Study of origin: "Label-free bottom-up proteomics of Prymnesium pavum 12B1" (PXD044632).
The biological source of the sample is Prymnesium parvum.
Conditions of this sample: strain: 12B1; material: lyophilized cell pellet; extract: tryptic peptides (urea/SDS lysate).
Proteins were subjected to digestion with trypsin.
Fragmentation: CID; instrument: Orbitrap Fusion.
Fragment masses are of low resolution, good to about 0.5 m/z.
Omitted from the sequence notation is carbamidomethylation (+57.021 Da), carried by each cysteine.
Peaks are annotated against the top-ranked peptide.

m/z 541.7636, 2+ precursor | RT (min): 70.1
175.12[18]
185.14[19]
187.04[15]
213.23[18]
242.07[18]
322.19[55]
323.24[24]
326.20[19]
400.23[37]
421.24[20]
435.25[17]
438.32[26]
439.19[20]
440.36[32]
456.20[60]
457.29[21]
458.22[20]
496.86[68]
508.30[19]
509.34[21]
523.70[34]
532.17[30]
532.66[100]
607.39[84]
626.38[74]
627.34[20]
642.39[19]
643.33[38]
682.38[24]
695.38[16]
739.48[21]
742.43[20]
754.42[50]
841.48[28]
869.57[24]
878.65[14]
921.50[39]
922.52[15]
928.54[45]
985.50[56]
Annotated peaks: 175.12 y1 | 322.19 y2 | 607.39 y5 | 754.42 y6 | 841.48 y7 | 928.54 y8 | 985.50 y9 | 242.07 b3 | 421.24 y3 or y7^2 | 532.66 prec-H2O^2
Candidate: PGSSFGEVFR
Match confidence: 0.99
Formula: C49H71N13O15; Calculated mass: 1081.5193 Da; Explained intensity: 37%; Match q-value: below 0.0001; From protein: Chorismate synthase (AB1Y20_021024, A0AB34JKC2); Measured neutral mass: 1081.513 Da; Residues the ladder does not order: G6-V8